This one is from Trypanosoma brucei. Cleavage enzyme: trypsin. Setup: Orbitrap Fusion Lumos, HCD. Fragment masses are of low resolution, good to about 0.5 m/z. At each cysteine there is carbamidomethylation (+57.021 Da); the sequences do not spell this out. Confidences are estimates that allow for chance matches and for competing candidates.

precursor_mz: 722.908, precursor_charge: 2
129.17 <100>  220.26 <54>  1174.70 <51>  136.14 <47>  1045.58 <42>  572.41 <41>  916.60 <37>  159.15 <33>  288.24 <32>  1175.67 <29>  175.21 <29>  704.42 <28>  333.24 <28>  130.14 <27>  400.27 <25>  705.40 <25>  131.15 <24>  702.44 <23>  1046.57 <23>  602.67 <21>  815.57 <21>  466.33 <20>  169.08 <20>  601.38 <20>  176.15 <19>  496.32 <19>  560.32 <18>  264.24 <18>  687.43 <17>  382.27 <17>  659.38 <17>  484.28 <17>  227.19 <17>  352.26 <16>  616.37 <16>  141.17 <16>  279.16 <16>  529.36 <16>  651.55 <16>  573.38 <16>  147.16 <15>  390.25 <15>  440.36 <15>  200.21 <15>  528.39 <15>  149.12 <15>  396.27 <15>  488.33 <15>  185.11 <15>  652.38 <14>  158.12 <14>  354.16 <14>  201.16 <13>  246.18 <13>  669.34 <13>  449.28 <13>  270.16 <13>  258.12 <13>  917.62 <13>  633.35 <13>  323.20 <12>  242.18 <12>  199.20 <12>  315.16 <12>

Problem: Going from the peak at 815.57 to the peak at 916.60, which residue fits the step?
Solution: The observed gap, 101.03, agrees with the residue mass of threonine (T), 101.05.

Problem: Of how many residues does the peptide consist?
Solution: The peptide is 13 residues long.

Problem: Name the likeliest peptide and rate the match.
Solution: AAKEETLTLAELR (99%)

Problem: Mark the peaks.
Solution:
- y10, 1174.70
- y9, 1045.58
- y8, 916.60
- y2, 288.24
- y10 isotope, 1175.67
- y1, 175.21
- b4, 400.27
- y6, 702.44
- y9 isotope, 1046.57
- y7, 815.57
- y5, 601.38
- y12++, 687.43
- b4-H2O, 382.27
- b5, 529.36
- y4, 488.33
- y1-NH3, 158.12
- y2-H2O, 270.16
- y8 isotope, 917.62

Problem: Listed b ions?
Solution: b4 and b5.

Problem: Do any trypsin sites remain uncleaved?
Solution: The chain stayed uncut after K3, which makes 1.

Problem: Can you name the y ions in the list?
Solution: y1, y2, y4, y5, y6, y7, y8, y9, y10 and y12.

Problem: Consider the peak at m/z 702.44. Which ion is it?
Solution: The annotation at m/z 702.44 is y6, which stands for the last 6 residues (TLAELR), charge 1+.